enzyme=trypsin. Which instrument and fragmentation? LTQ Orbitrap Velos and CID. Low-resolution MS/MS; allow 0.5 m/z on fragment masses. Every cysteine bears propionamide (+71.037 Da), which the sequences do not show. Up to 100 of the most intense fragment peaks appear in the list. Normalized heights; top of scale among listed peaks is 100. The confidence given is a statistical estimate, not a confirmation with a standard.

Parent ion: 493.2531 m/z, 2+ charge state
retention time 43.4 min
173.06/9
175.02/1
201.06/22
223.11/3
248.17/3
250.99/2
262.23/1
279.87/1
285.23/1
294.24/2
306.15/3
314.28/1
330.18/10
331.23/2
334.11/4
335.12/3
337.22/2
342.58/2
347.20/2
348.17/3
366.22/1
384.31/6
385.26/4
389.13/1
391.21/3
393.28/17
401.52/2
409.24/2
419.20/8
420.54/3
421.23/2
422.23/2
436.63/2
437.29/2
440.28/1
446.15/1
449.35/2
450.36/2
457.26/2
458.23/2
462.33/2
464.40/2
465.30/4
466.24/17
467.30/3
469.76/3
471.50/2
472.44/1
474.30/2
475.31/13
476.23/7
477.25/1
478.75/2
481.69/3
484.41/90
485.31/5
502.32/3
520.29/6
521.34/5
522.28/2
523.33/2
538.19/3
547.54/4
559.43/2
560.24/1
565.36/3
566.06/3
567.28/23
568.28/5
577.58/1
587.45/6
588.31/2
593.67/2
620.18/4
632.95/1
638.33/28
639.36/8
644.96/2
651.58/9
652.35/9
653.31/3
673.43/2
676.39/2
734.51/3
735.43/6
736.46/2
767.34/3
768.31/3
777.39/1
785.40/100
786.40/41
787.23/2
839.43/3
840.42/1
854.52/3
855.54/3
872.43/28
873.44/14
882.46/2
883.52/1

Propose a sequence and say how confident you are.
ISFATGFDK 99%

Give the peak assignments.
  409.24 y3
  466.24 y4
  567.28 y5
  638.33 y6
  785.40 y7
  393.28 y7^2
  872.43 y8
  201.06 b2
  348.17 b3
  419.20 b4
  520.29 b5
  839.43 b8
  767.34 y7-18
  330.18 b3-18
  502.32 b5-18
  173.06 a2
  484.41 parent-18^2
  467.30 y4 isotope
  568.28 y5 isotope
  639.36 y6 isotope
  786.40 y7 isotope
  840.42 b8 isotope
  873.44 y8 isotope

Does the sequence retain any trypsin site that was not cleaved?
No.

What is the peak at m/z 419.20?
m/z 419.20 corresponds to b4, i.e. the first 4 residues (ISFA), charge 1+.